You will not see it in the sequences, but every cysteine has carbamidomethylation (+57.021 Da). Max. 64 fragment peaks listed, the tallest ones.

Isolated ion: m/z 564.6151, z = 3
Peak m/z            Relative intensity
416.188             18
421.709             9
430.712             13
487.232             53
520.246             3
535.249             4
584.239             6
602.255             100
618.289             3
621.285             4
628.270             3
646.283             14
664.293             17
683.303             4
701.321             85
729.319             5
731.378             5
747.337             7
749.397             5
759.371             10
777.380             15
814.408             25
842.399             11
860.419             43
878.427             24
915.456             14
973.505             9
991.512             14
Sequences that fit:
  EKGGYEITIVDASN(-17.03)GR | 60%
Neutral mass: 1690.823 Da
Peak assignments: 416.19 (y4), 487.23 (y5), 602.26 (y6), 701.32 (y7), 814.41 (y8), 915.46 (y9), 535.25 (b5), 664.29 (b6), 777.38 (b7), 878.43 (b8), 991.51 (b9), 759.37 (b15++), 584.24 (y6-H2O), 683.30 (y7-H2O), 646.28 (b6-H2O), 860.42 (b8-H2O), 430.71 (b8-H2O++), 973.51 (b9-H2O)

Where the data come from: The specimen is from Arabidopsis thaliana. Sample conditions: strain: Col-0; time: 2.5 weeks growth; medium: soil, 16 hour photoperiod. Enzyme used for proteolysis: trypsin. Acquisition instrument: Q Exactive.